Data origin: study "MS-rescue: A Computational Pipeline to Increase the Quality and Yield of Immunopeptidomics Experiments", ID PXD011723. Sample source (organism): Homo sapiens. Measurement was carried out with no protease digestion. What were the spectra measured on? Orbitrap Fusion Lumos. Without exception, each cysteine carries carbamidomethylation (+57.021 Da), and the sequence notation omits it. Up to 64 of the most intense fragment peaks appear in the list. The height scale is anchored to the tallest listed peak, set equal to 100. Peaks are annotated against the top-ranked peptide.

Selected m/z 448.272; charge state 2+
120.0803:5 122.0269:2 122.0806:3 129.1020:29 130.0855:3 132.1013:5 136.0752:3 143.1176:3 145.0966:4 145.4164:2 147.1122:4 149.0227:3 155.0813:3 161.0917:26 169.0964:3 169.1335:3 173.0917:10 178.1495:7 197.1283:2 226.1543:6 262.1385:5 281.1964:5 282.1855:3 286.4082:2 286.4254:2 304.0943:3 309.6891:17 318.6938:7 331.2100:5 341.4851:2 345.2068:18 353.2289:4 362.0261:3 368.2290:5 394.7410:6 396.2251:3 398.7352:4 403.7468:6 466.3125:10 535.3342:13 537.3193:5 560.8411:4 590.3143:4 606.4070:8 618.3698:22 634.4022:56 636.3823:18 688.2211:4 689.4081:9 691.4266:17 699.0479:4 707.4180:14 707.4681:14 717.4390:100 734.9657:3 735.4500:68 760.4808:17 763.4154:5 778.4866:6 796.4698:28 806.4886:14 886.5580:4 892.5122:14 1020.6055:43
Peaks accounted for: 161.09 (y2 +AA) | 262.14 (y3 +T) | 796.47 (y8) | 398.74 (y8++) | 197.13 (b2 +VP) | 353.23 (b3 +R) | 466.31 (b4 +L) | 282.19 (b5++ +P) | 634.40 (b6 +A) | 735.45 (b7 +T) | 368.23 (b7++) | 806.49 (b8 +A) | 403.75 (b8++) | 717.44 (b7-H2O) | 394.74 (b8-H2O++) | 169.13 (a2) | 606.41 (a6) | 778.49 (a8) | 145.10 (internal AT-CO) | 155.08 (internal AT-H2O) | 169.10 (internal PA) | 173.09 (internal AT) | 535.33 (internal PRLPA) | 636.38 (internal PRLPAT)
Proposed peptides:
1) VPRLPATAA	99%
Modifications: none
Elemental formula: C40H70N12O11
Calculated mass: 894.5287 Da
Explained intensity: 55%
Bonds covered: 8 of 8
Organism: Homo sapiens
Precursor neutral mass: 894.529 Da
Order not fixed by the main ion series: none